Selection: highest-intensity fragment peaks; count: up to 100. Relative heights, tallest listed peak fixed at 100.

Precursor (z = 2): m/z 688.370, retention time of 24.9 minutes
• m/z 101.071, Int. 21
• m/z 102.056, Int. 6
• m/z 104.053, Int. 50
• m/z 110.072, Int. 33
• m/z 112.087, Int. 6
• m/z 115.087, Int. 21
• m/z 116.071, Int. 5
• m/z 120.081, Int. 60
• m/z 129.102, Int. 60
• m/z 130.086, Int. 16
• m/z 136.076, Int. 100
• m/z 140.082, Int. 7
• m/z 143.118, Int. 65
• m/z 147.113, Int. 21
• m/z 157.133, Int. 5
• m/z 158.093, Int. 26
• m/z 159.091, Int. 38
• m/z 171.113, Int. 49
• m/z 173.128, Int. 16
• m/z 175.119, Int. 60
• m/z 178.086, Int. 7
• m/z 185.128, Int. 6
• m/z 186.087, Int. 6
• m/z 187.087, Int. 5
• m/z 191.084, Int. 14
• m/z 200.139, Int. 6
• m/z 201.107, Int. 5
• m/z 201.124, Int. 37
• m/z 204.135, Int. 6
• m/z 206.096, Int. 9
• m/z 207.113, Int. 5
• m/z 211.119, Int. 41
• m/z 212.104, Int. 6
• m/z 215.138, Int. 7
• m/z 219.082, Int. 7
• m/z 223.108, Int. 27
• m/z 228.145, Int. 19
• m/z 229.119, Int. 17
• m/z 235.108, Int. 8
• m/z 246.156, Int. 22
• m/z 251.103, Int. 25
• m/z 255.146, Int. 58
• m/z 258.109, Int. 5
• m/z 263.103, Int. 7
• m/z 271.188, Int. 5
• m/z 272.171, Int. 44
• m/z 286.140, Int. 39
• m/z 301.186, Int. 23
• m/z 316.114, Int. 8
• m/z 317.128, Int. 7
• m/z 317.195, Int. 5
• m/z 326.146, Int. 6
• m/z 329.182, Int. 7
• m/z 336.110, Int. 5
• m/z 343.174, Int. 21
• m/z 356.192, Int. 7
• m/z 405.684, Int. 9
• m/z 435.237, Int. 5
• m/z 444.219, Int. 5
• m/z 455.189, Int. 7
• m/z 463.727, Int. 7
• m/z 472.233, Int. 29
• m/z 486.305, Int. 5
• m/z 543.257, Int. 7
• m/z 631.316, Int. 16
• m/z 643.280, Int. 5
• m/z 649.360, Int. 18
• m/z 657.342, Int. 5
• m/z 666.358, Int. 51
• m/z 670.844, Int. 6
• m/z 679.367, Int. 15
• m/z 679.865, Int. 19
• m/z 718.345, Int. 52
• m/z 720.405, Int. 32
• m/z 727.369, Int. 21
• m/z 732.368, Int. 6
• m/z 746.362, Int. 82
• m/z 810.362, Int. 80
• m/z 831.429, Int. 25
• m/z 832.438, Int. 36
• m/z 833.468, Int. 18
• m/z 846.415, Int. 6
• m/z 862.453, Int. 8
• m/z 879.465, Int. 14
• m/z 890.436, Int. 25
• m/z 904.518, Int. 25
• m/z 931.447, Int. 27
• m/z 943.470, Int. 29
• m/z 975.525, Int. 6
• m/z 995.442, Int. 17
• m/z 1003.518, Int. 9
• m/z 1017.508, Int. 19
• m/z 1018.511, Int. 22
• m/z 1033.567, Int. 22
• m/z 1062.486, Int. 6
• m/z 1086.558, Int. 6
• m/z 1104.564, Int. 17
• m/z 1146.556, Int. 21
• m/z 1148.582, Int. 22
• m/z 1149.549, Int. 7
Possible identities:
1) ARDEAIAYLTPR, 99%
PTMs: none
Monoisotopic mass: 1374.7256 Da
Matched intensity: 32%
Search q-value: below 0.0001
Precursor neutral mass: 1374.725 Da
Residues whose order the peaks leave open: A1-R2
Ions assigned: E immonium at 102.056, R-NH3 immonium at 112.087, Y immonium at 136.076, y(1)-NH3+ at 158.093, y(1)+ at 175.119, b(2)-NH3+ at 211.119, b(2)+ at 228.145, y(2)-NH3+ at 255.146, y(2)+ at 272.171, internal-DEA at 316.114, b(3)-NH3+ at 326.146, b(3)+ at 343.174, y(3)-NH3+ at 356.192, b(4)-NH3+ at 455.189, y(4)+ at 486.305, b(5)+ at 543.257, y(5)+ at 649.360, precursor-H2O++ at 679.367, precursor-NH3++ at 679.865, y(6)+ at 720.405, b(7)+ at 727.369, b(8)+ at 890.436, y(8)+ at 904.518, a(9)+ at 975.525, b(9)+ at 1003.518, y(9)+ at 1033.567, b(10)-H2O+ at 1086.558, b(10)+ at 1104.564, y(10)+ at 1148.582
Likely co-fragmented peptide: VEGAWLSGQEAAR/2 at m/z 687.34, with b(2)+ at 229.119, y(2)+ at 246.156, b(3)+ at 286.140, y(3)+ at 317.195, y(6)+ at 631.316, y(7)+ at 718.345, y(8)+ at 831.429, y(9)+ at 1017.508

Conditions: Organism of origin: Salmonella enterica subsp. enterica serovar Cerro. Conditions of this sample: strain: Cerro 87; material: cell lysate pull-down; medium: LB; treatment: PT-modified DNA probe B12 pull-down. The proteins were cleaved with trypsin. Mass spectrometer: Q Exactive.